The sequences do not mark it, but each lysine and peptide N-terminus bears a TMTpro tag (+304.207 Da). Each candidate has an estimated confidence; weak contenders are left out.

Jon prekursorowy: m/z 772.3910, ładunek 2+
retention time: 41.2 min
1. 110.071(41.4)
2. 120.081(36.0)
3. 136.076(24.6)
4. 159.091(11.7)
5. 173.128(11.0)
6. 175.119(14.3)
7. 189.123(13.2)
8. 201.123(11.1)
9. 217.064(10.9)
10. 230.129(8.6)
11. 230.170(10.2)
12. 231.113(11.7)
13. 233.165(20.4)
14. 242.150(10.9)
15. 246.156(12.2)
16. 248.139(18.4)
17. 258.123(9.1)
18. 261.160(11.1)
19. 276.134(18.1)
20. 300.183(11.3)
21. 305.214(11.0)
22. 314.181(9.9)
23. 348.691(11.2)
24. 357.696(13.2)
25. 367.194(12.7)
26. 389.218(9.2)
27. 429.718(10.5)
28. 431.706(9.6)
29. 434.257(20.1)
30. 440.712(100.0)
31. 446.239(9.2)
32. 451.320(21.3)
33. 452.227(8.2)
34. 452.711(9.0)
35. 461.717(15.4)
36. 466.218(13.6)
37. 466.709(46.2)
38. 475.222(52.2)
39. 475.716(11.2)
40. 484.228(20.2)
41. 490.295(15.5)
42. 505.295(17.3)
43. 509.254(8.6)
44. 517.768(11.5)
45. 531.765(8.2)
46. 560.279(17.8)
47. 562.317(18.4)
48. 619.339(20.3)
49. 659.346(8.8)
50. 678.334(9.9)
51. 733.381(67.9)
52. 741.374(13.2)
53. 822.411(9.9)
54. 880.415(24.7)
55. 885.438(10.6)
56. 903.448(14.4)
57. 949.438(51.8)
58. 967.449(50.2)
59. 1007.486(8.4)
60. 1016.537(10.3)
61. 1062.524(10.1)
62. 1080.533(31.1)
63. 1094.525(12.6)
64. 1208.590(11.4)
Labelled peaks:
Imm-F	120.08
y2	189.12
cleaved tag	305.21
internal IQF	389.22
b1	434.26
y4-18	446.24
b2	505.30
b3	562.32
b4	619.34
b5	733.38
b6	880.42
b7-64	903.45
b7-18	949.44
b7	967.45
b8-64	1016.54
b8-18	1062.52
b8	1080.53
b9	1208.59
Best match: EAGGNM[+15.9949]SIQFLG - 99%
PTMs: oxidation on M6 | Precursor mass error: +0.1 ppm | Matched intensity: 36% | Bond coverage: 10 of 11 | Protein: Propionyl-CoA carboxylase alpha chain, mitochondrial (Pcca, Q91ZA3) | Location: 616-627 | Organism: Mus musculus | Precursor neutral mass: 1542.767 Da | Peptide ends: one end was not made by the enzyme

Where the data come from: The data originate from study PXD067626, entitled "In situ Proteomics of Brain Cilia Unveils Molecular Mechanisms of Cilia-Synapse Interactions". Organism of origin: Mus musculus. Experimental condition: extract: streptavidin-enriched biotinylated proteins; fraction: fraction 4. The proteins underwent trypsin digestion. The fragments were produced by HCD.